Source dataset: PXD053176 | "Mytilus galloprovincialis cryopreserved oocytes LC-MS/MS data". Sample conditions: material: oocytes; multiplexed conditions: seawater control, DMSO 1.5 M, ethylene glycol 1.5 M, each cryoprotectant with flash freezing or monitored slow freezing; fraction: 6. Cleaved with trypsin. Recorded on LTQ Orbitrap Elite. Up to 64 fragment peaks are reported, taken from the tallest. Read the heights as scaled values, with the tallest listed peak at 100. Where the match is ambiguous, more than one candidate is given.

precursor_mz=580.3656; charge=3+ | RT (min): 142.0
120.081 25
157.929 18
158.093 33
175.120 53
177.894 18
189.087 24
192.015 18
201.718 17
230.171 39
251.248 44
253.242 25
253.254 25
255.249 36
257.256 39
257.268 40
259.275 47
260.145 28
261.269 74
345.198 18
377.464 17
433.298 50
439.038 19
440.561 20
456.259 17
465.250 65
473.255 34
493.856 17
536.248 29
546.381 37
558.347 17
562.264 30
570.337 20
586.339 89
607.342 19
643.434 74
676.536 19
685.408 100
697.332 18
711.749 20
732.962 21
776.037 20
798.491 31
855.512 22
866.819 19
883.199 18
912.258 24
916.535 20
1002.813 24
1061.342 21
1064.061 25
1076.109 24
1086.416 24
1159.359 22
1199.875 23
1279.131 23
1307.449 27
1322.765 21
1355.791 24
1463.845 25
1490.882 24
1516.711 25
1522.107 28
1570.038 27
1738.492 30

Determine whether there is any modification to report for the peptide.
Yes. Present: a TMT 6/10/11-plex tag on the N-terminus and a TMT 6/10/11-plex tag on K12.

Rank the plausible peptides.
* [TMT6plex]-DQIVIGQIPLGK[TMT6plex] - near certain

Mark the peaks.
intact tag: 230.17
b1+: 345.20
y2+: 433.30
b2+: 473.26
y3+: 546.38
a3+: 558.35
b3+: 586.34
y4+: 643.43
b4+: 685.41
b5+: 798.49
b6+: 855.51

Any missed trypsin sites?
None were missed.

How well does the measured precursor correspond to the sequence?
The error is -0.5 ppm, given a calculated m/z of 580.3659.

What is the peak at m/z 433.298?
Ion y2+ is the peak at m/z 433.298: the last 2 residues (GK), charge 1+.

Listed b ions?
b1, b2, b3, b4, b5 and b6.